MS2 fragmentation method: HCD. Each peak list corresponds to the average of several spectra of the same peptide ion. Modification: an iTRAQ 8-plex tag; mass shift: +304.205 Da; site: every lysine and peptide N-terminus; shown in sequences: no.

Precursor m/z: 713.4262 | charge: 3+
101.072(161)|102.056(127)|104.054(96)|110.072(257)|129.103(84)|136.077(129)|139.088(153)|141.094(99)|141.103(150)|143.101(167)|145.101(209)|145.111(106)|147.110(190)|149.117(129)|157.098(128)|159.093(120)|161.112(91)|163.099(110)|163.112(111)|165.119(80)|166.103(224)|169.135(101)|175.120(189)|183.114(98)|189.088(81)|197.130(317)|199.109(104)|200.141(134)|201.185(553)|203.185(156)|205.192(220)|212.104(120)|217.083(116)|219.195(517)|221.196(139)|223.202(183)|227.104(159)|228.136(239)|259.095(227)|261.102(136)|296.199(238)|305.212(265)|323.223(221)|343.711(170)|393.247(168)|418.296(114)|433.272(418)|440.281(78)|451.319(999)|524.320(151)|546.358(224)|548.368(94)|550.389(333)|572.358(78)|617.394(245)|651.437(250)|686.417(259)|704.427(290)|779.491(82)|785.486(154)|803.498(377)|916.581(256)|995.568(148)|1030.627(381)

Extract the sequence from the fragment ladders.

The precursor appears at m/z 713.4262 with charge 3+; its neutral mass is 2137.257 Da.

y ladder, read from the C-terminal end, beginning with water plus a proton (19.018):
y1 451.319: +432.301 = K(+304.21)
y2 550.389: +99.070 = V
y3 651.437: +101.048 = T
y4 779.491: +128.054 = Q
y6 995.568: +216.077 = a mass that would fit C + L/I, or D + T, or E + S
Going from the last y ion to the whole peptide (MH+): 1142.70 = a gap (residues unknown)

Reading the b ions from the N-terminus, with a proton (1.007) as the start:
b1 433.272: +432.265 = Q with the terminal +304.21
b2 546.358: +113.086 = L/I
b3 617.394: +71.036 = A
b4 704.427: +87.033 = S
b5 803.498: +99.071 = V
b6 916.581: +113.083 = L/I
b7 1030.627: +114.046 = N

Given the precursor mass, the b ion at 1030.627 and the y ion at 995.568 break bonds that are 113.08 apart: L/I

Reading, N- to C-terminus: QLASVLNL<216.077>QTVK (unresolved stretches are given as masses). Each L may be isoleucine.

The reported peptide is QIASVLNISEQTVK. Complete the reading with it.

Gap 216.077 -> SE (216.075)
Whole peptide: calculated 2137.257 Da, measured 2137.257.

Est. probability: 99%
Marked peaks: 101.07 = imm(Q), 102.06 = imm(E), 305.21 = cleaved tag, 433.27 = b1, 451.32 = y1, 546.36 = b2, 550.39 = y2, 617.39 = b3, 651.44 = y3, 686.42 = b4-H2O, 704.43 = b4, 779.49 = y4, 785.49 = b5-H2O, 803.50 = b5, 916.58 = b6, 995.57 = y6, 1030.63 = b7